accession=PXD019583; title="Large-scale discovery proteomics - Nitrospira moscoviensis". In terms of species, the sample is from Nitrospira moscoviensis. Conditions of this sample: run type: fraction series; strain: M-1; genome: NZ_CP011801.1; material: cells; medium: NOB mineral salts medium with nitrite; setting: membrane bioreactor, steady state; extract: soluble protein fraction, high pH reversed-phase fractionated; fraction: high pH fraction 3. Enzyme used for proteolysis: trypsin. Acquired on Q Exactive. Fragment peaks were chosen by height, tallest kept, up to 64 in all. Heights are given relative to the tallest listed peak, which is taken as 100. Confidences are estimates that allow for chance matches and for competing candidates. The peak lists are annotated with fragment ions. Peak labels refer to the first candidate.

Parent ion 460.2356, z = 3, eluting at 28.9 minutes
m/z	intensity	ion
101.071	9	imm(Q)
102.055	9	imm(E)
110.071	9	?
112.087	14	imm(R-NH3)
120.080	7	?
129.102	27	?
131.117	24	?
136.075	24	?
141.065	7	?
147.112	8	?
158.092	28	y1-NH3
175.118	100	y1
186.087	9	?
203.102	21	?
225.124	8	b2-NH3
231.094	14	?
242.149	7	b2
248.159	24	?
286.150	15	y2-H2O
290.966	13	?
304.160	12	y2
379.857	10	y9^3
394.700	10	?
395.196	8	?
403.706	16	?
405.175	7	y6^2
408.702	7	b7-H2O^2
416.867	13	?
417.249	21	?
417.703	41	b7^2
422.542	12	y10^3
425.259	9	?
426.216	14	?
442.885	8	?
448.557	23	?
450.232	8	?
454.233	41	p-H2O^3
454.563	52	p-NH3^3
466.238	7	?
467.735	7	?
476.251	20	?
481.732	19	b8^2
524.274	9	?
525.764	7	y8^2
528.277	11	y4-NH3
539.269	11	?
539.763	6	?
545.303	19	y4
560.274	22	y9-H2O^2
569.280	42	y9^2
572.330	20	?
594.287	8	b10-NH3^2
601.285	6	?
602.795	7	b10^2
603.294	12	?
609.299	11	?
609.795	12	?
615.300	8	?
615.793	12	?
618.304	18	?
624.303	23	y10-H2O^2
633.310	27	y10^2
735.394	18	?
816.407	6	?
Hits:
1. IQSLKPEQIER plus a calcium ion in place of two protons (+37.947 Da), site not determined: probable
Neutral mass: 1377.685 Da